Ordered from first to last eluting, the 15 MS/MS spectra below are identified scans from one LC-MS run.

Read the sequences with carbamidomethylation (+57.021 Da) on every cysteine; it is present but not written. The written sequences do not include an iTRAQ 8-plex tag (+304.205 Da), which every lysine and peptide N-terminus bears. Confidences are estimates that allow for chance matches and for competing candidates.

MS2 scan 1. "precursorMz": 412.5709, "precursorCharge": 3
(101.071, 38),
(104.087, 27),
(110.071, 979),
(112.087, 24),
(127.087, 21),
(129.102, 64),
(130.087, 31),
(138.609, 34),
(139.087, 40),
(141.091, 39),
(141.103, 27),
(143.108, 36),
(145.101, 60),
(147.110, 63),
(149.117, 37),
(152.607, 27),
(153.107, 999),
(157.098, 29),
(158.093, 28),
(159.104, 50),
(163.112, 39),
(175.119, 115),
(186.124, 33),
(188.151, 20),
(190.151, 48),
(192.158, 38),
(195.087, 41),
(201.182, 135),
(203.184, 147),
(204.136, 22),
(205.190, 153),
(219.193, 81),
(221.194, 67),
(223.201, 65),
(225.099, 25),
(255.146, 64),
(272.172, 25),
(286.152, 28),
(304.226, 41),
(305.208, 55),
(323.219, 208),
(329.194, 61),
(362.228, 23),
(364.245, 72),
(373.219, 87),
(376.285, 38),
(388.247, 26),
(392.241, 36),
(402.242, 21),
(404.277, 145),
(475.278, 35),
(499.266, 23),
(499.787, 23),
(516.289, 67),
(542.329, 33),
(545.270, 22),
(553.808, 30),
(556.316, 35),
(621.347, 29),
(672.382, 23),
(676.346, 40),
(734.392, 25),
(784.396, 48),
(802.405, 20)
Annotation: 175.12: y1 +R; 402.24: y3 +VQ; 516.29: y4 +N; 672.38: y6 +GV; 621.35: b4; 158.09: y1-NH3; 286.15: y2-NH3; 499.27: y4-NH3; 475.28: b2-H2O; 101.07: immonium Q; 112.09: immonium R-NH3
Match: TSAGVNVQR
How sure: 90%
Other candidates: -

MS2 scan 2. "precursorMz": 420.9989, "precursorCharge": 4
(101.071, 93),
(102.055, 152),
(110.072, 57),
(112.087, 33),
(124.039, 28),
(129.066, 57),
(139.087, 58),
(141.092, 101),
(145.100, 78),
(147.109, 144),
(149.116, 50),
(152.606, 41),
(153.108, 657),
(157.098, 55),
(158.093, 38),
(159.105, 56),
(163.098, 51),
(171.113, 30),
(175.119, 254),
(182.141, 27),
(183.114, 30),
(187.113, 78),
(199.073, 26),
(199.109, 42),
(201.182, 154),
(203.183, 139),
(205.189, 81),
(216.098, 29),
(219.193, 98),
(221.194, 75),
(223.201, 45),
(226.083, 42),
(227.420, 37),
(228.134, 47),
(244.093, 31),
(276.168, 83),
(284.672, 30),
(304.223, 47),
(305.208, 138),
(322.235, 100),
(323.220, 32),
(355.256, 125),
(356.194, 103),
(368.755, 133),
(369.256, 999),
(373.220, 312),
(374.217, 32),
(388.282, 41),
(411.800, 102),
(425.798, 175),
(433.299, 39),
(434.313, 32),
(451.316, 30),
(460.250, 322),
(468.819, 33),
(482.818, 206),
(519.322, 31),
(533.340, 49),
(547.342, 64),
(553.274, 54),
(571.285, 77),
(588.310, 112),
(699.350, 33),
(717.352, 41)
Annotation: 175.12: y1 +R; 276.17: y2 +T; 373.22: y3 +P; 187.11: y3++; 460.25: y4 +S; 588.31: y5 +Q; 717.35: y6 +E; 369.26: b1++ +K; 425.80: b2++ +L; 482.82: b3++ +N; 547.34: b4++ +E; 158.09: y1-NH3; 356.19: y3-NH3; 571.29: y5-NH3; 699.35: y6-H2O; 171.11: int. PT-CO; 199.11: int. PT; 216.10: int. QS; 226.08: int. NE-H2O; 228.13: int. LN; 244.09: int. NE; 101.07: immonium Q; 102.06: immonium E; 112.09: immonium R-NH3
Match: KLNEQSPTR
How sure: 99%
Other candidates: -

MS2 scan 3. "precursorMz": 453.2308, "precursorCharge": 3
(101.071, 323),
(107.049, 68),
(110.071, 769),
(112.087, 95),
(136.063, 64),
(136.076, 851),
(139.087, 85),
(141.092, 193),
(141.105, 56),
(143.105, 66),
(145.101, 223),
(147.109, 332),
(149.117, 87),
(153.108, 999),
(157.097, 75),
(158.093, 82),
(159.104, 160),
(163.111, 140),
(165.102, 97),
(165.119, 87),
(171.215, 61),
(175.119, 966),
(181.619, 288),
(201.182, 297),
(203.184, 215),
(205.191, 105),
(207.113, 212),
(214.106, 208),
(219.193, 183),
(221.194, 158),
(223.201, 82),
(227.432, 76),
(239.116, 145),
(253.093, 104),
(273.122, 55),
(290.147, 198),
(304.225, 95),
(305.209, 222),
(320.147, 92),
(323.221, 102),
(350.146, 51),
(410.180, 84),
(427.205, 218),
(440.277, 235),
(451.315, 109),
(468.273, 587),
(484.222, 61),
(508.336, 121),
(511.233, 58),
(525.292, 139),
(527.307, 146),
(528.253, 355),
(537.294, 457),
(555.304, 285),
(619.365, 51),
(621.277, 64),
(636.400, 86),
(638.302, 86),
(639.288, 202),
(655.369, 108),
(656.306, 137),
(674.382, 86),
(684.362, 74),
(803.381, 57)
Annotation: 175.12: y1 +R; 290.15: y2 +D; 427.21: y3 +H; 214.11: y3++; 528.25: y4 +T; 656.31: y5 +Q; 803.38: y6 +F; 468.27: b1 +Y; 555.30: b2 +S; 158.09: y1-NH3; 273.12: y2-NH3; 410.18: y3-NH3; 511.23: y4-NH3; 638.30: y5-H2O; 639.29: y5-NH3; 320.15: y5-NH3++; 537.29: b2-H2O; 684.36: b3-H2O; 440.28: a1; 527.31: a2; 674.38: a3; 239.12: int. TH; 253.09: int. HD; 101.07: immonium Q; 110.07: immonium H; 112.09: immonium R-NH3; 136.08: immonium Y
Match: YSFQTHDR
How sure: 99%
Other candidates: -

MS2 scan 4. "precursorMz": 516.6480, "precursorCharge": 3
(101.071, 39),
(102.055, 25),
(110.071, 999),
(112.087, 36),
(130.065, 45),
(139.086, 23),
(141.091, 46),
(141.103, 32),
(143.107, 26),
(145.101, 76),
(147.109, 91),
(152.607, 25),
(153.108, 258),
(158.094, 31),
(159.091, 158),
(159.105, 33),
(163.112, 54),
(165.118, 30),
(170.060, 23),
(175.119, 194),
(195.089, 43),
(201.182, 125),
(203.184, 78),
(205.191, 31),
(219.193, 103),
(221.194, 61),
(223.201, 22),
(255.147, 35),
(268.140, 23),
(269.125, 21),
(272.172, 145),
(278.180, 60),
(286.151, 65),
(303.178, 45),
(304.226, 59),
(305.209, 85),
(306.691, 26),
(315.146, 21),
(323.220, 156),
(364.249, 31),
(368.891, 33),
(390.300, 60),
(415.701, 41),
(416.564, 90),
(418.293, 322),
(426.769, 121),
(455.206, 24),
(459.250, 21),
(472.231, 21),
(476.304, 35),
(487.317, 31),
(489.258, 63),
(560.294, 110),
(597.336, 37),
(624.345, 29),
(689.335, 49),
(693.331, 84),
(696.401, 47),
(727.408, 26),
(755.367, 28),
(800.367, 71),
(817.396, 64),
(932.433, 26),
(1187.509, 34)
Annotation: 175.12: y1 +R; 272.17: y2 +P; 597.34: y5 +PVE; 696.40: y6 +V; 426.77: b2++ +KD; 476.30: b3++ +V; 158.09: y1-NH3; 255.15: y2-NH3; 102.06: immonium E; 112.09: immonium R-NH3; 305.21: tag ion
Match: KDVPVEPR
How sure: 90%
Other candidates: -

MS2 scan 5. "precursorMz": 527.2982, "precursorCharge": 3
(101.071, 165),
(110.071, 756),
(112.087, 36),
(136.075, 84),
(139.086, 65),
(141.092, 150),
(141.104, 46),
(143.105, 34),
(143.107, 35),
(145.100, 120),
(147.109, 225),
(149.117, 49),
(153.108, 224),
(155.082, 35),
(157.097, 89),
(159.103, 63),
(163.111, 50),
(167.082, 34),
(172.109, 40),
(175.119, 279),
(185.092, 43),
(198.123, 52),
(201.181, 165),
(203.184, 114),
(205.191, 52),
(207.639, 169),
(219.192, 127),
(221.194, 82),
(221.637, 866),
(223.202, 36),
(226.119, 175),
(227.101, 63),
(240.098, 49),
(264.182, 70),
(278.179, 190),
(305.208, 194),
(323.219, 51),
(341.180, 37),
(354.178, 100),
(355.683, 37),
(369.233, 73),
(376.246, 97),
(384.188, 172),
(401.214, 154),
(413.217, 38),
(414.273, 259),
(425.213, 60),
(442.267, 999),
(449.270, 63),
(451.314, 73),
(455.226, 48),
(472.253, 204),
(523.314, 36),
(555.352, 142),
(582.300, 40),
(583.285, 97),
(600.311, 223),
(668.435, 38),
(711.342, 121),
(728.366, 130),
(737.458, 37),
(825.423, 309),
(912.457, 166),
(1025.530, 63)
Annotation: 175.12: y1 +R; 401.21: y3 +PE; 472.25: y4 +A; 600.31: y5 +Q; 728.37: y6 +Q; 825.42: y7 +P; 413.22: y7++; 912.46: y8 +S; 1025.53: y9 +L; 442.27: b1 +H; 221.64: b1++; 555.35: b2 +L; 278.18: b2++; 668.44: b3 +L; 384.19: y3-NH3; 455.23: y4-NH3; 582.30: y5-H2O; 583.29: y5-NH3; 711.34: y6-NH3; 355.68: y6-H2O++; 737.46: b4-H2O; 369.23: b4-H2O++; 414.27: a1; 157.10: int. SP-CO; 167.08: int. SP-H2O; 185.09: int. SP; 198.12: int. PQ-CO; 226.12: int. PQ; 227.10: int. PE; 354.18: int. PQQ; 425.21: int. PQQA; 101.07: immonium Q; 110.07: immonium H; 112.09: immonium R-NH3
Match: HLLSPQQAPER
How sure: 99%
Other candidates: -

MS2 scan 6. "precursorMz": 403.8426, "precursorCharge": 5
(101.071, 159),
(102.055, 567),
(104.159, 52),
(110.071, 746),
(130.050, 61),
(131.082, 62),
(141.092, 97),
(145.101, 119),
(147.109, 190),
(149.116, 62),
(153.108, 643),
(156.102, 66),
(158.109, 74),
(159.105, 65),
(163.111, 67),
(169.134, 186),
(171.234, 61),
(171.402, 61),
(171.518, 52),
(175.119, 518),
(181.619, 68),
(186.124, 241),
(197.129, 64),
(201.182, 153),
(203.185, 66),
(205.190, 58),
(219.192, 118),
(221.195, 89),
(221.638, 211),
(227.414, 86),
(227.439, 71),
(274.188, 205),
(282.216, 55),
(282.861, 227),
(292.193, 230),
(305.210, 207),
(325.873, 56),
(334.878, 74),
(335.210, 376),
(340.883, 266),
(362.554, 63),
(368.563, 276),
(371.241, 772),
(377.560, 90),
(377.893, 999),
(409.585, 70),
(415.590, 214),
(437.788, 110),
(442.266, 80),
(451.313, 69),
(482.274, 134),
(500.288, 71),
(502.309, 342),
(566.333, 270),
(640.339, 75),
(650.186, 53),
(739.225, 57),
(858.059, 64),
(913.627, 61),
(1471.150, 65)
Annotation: 175.12: y1 +R; 274.19: y2 +V; 371.24: y3 +P; 186.12: y3++; 500.29: y4 +E; 442.27: b1 +H; 221.64: b1++; 437.79: b2++ +K; 292.19: b2+++; 502.31: b3++ +E; 335.21: b3+++; 566.33: b4++ +Q; 377.89: b4+++; 415.59: b5+++ +L; 482.27: y4-H2O; 640.34: y6-H2O; 169.13: int. PV-CO; 197.13: int. PV; 101.07: immonium Q; 102.06: immonium E; 110.07: immonium H; 305.21: tag ion
Match: HKEQLLSAEPVR
How sure: 99%
Other candidates: -

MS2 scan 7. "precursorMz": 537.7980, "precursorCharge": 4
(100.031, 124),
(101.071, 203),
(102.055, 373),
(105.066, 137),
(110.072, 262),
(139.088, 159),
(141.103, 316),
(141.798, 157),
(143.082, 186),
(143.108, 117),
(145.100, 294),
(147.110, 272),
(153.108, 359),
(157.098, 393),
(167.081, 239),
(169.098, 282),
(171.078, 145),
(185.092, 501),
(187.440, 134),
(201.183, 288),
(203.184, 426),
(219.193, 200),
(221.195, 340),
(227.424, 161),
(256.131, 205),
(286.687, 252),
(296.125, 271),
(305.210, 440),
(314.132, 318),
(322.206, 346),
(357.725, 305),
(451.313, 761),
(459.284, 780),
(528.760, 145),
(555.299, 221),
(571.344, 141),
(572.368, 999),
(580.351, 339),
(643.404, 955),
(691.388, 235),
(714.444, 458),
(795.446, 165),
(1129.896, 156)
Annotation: 451.31: y1 +K; 580.35: y2 +E; 795.45: y4 +SQ; 459.28: b2 +PG; 572.37: b3 +L; 643.40: b4 +A; 714.44: b5 +A; 691.39: y3-NH3; 314.13: int. PSE; 101.07: immonium Q; 102.06: immonium E; 305.21: tag ion
Match: PGLAAASPAPSESQEK
How sure: 90%
Other candidates: -

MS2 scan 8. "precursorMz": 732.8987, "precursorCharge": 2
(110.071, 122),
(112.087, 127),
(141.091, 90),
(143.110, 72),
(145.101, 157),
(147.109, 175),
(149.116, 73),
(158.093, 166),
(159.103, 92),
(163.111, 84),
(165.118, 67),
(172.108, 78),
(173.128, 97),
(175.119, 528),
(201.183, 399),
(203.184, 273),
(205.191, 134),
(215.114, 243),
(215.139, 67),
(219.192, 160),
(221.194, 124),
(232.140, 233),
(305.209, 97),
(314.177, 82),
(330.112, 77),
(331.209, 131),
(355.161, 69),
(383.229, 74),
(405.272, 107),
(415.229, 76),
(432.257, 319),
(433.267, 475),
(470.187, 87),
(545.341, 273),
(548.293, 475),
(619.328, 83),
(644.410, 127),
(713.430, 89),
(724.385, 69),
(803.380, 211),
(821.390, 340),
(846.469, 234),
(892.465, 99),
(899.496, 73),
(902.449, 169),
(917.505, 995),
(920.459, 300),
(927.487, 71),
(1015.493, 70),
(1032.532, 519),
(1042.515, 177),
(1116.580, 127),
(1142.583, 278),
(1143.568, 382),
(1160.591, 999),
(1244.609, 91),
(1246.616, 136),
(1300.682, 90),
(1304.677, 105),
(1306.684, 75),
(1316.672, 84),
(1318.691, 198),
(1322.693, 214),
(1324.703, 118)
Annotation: 175.12: y1 +R; 232.14: y2 +G; 331.21: y3 +V; 432.26: y4 +T; 545.34: y5 +I; 644.41: y6 +V; 846.47: y8 +DS; 917.51: y9 +A; 1032.53: y10 +D; 433.27: b1 +Q; 548.29: b2 +D; 821.39: b5 +ADS; 920.46: b6 +V; 158.09: y1-NH3; 215.11: y2-NH3; 415.23: y4-NH3; 713.43: y7-H2O; 899.50: y9-H2O; 803.38: b5-H2O; 902.45: b6-H2O; 1116.58: b8-H2O; 405.27: a1; 892.47: a6; 724.39: precursor-NH3++; 215.14: int. IT; 112.09: immonium R-NH3
Match: QDADSVITVGR
How sure: 99%
Other candidates: -

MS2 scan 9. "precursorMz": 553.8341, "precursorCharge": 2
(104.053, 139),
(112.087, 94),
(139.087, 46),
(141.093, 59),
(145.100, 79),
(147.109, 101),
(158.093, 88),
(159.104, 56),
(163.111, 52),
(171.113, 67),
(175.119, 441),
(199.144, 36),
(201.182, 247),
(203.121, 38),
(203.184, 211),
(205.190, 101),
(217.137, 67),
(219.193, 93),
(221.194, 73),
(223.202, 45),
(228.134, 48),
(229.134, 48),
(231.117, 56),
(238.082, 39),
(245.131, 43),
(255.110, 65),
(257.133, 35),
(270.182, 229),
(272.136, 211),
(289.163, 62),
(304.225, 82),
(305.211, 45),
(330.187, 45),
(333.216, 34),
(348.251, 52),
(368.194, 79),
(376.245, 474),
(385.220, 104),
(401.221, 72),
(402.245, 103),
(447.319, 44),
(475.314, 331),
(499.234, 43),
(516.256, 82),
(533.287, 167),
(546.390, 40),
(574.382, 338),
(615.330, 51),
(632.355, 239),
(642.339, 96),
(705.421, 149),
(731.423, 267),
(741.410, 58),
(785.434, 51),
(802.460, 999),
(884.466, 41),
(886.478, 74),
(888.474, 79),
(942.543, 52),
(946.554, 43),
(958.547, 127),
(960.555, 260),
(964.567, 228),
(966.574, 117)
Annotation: 175.12: y1 +R; 289.16: y2 +N; 402.25: y3 +L; 533.29: y4 +M; 632.36: y5 +V; 731.42: y6 +V; 376.25: b1 +A; 475.31: b2 +V; 574.38: b3 +V; 705.42: b4 +M; 158.09: y1-NH3; 272.14: y2-NH3; 385.22: y3-NH3; 516.26: y4-NH3; 615.33: y5-NH3; 348.25: a1; 447.32: a2; 546.39: a3; 199.14: int. VV; 203.12: int. VM-CO; 217.14: int. ML-CO; 228.13: int. LN; 231.12: int. VM; 245.13: int. ML; 330.19: int. VVM; 104.05: immonium M; 112.09: immonium R-NH3; 305.21: tag ion
Match: AVVMLNR
How sure: 99%
Other candidates: -

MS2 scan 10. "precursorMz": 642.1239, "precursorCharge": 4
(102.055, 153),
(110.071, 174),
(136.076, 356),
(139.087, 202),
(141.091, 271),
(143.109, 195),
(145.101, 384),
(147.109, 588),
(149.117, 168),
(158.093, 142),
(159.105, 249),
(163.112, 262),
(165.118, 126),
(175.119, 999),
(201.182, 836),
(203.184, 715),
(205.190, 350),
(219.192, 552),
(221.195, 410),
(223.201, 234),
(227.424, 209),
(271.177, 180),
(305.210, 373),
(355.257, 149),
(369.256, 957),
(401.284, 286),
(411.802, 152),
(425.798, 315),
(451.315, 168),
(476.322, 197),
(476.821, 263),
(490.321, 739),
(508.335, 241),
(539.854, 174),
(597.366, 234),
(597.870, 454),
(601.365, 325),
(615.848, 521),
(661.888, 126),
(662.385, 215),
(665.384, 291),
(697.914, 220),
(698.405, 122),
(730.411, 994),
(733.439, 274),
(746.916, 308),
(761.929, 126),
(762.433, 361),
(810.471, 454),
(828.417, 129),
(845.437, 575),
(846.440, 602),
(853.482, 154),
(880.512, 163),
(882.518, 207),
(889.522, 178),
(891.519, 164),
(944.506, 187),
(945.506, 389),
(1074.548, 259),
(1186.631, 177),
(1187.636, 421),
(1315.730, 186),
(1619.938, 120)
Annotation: 451.32: y1 +K; 508.34: y2 +G; 733.44: y4 +PQ; 615.85: b6++; 665.38: b7++ +V; 746.92: b8++ +Y; 136.08: immonium Y; 305.21: tag ion
Match: SAGKYDVYLINPQGK
How sure: 90%
Other candidates: -

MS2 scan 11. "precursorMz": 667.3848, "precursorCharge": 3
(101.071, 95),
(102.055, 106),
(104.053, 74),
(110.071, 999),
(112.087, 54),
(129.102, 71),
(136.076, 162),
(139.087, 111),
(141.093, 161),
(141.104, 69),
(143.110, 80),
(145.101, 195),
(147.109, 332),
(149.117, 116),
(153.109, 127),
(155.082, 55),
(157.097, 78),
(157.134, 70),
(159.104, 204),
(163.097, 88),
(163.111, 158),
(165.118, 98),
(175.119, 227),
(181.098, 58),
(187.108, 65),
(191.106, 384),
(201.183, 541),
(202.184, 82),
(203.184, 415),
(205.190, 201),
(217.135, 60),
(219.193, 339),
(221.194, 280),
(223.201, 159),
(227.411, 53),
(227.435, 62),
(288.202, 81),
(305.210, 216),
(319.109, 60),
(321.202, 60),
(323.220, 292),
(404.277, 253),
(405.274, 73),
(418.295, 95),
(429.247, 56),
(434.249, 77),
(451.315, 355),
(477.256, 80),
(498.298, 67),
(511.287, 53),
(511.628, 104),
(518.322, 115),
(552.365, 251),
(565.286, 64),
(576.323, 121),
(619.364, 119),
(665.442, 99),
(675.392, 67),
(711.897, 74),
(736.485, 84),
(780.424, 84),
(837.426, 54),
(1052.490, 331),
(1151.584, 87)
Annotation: 451.32: y1 +K; 552.37: y2 +T; 665.44: y3 +L; 736.49: y4 +A; 404.28: b1 +V; 518.32: b2 +N; 619.36: b3 +T; 1052.49: b7; 1151.58: b8 +V; 305.21: tag ion
Match: VNTCGTDVIALTK
How sure: 90%
Other candidates: -

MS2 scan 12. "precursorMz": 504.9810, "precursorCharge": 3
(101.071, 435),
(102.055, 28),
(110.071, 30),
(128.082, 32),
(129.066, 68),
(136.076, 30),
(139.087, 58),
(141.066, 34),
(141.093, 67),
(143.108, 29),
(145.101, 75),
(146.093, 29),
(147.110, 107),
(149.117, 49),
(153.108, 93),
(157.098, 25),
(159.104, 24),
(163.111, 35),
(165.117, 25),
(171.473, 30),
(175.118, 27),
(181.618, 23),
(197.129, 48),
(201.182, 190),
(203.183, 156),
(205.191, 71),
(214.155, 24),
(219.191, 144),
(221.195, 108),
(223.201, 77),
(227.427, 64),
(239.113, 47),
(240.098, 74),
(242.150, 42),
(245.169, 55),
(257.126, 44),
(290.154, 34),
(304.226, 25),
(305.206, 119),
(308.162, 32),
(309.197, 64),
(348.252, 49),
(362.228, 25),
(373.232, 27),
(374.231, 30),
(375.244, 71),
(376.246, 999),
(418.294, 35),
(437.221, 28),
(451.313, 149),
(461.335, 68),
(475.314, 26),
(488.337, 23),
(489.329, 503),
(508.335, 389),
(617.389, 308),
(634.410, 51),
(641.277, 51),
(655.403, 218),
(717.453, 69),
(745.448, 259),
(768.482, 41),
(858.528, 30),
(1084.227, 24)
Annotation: 451.31: y1 +K; 508.34: y2 +G; 655.40: y3 +F; 768.48: y4 +L; 376.25: b1 +A; 489.33: b2 +I; 617.39: b3 +Q; 745.45: b4 +Q; 858.53: b5 +L; 348.25: a1; 461.34: a2; 717.45: a4; 214.16: int. IQ-CO; 242.15: int. IQ; 101.07: immonium Q
Match: AIQQLFGK
How sure: 99%
Other candidates: -

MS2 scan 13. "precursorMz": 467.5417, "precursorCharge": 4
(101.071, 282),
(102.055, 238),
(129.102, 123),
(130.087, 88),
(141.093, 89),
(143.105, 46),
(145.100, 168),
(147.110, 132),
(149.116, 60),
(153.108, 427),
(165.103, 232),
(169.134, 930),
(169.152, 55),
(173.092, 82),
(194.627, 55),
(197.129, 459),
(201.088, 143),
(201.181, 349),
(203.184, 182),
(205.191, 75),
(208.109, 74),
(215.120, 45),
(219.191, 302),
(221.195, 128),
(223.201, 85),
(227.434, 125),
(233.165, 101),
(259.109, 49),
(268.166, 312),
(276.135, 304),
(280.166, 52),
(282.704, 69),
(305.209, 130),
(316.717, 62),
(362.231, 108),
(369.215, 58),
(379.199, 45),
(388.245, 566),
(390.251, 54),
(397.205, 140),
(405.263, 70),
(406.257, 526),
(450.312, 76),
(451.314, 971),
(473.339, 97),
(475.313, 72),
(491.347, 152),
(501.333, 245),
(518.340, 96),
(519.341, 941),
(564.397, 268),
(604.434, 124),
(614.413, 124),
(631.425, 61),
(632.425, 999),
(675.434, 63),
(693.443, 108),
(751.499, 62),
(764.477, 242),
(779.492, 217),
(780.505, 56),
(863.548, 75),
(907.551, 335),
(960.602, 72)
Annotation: 451.31: y1 +K; 564.40: y2 +L; 282.70: y2++; 693.44: y3 +E; 764.48: y4 +A; 863.55: y5 +V; 960.60: y6 +P; 406.26: b1 +T; 519.34: b2 +L; 632.43: b3 +L; 779.49: b4 +F; 907.55: b5 +Q; 675.43: y3-H2O; 501.33: b2-H2O; 614.41: b3-H2O; 491.35: a2; 604.43: a3; 751.50: a4; 169.13: int. PV-CO; 173.09: int. AE-CO; 197.13: int. PV; 201.09: int. AE; 268.17: int. PVA; 276.14: int. FQ; 397.21: int. PVAE; 101.07: immonium Q; 102.06: immonium E; 305.21: tag ion
Match: TLLFQPVAELK
How sure: 99%
Other candidates: -

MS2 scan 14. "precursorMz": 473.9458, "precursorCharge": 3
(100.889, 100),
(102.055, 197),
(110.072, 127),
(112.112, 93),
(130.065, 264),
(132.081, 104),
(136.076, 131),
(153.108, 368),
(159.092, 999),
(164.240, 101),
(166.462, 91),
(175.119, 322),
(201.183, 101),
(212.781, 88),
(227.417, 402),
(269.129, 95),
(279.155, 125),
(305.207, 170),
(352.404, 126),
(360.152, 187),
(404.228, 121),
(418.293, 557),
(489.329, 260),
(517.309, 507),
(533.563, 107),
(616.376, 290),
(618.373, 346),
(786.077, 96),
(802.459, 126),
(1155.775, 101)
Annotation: 175.12: y1 +R; 404.23: y3 +TQ; 517.31: y4 +L; 616.38: y5 +V; 802.46: y6 +W; 418.29: b1 +L; 489.33: b2 +A; 618.37: b3 +E; 102.06: immonium E; 159.09: immonium W
Match: LAEWVLTQR
How sure: 99%
Other candidates: -

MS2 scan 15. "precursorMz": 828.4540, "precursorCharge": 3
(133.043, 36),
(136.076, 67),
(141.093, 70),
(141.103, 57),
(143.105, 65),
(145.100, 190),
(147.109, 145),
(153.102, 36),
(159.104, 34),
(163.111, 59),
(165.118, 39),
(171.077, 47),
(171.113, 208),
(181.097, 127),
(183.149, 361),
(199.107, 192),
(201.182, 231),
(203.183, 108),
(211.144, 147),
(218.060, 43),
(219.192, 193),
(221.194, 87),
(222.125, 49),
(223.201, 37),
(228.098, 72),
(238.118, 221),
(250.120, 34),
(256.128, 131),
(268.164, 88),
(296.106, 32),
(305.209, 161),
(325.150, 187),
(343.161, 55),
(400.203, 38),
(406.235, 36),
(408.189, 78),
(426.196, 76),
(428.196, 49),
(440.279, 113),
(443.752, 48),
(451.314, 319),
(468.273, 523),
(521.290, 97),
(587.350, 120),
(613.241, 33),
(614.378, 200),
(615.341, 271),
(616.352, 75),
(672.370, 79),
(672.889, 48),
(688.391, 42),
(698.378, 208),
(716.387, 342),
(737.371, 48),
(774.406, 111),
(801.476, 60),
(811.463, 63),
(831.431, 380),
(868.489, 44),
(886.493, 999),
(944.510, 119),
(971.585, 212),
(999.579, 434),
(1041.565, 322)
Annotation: 451.31: y1 +K; 614.38: y2 +Y; 774.41: y3 +C; 831.43: y4 +G; 944.51: y5 +L; 1041.57: y6 +P; 521.29: y6++; 468.27: b1 +Y; 615.34: b2 +F; 716.39: b3 +T; 886.49: b5 +LG; 999.58: b6 +L; 698.38: b3-H2O; 811.46: b4-H2O; 868.49: b5-H2O; 440.28: a1; 587.35: a2; 688.39: a3; 971.59: a6; 171.11: int. LG; 181.10: int. PT-H2O; 183.15: int. LP-CO; 199.11: int. PT; 211.14: int. LP; 218.06: int. GC; 238.12: int. PTG-H2O; 256.13: int. PTG; 268.16: int. GLP; 343.16: int. PTGS; 428.20: int. PLGC; 133.04: immonium C(cam); 136.08: immonium Y; 305.21: tag ion
Match: YFTLGLPTGSTPLGCYK
How sure: 99%
Other candidates: -

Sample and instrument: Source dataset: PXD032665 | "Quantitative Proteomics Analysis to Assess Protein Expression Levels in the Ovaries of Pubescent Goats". The analysed material came from Capra hircus. The sample: strain: Anhui white goat; material: ovary; itraq mix: prepubertal and pubertal ovaries. Cleavage enzyme: trypsin. The peptides were measured on Q Exactive HF.